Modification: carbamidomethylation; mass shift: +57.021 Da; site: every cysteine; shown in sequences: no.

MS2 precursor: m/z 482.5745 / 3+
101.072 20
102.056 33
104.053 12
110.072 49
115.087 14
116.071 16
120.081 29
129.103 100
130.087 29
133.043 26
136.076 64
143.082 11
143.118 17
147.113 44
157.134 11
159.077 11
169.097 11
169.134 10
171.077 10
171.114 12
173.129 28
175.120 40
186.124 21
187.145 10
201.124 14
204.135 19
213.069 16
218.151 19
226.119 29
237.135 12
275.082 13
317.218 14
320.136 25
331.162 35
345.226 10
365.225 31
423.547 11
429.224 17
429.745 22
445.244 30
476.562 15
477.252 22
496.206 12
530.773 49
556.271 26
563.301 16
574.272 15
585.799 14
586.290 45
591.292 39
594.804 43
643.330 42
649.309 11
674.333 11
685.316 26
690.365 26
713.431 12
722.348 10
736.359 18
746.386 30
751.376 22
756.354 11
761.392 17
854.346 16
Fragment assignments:
147.113: y(1)
204.135: y(2)
317.218: y(3)
477.252: y(4)
591.292: y(5)
690.365: y(6)
761.392: y(7)
331.162: b(3)
556.271: b(5)
685.316: b(6)
756.354: b(7)
129.103: y(1)-18
130.087: y(1)-17
186.124: y(2)-18
574.272: y(5)-17
101.072: imm(Q)
102.056: imm(E)
133.043: imm(C(cam))
Call: KSDPQEAVNCLGK (confidence 0.99)
Theoretical neutral mass: 1444.6980 Da; Share of listed intensity explained: 35%; Backbone bonds with an ion: 9 of 12; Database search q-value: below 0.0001; Stretches of unproven order: K1-D3, P4-Q5

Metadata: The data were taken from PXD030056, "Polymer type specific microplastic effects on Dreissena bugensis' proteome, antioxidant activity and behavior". The sample is from Dreissena rostriformis bugensis. Protease used: trypsin. MS used: Q Exactive HF-X.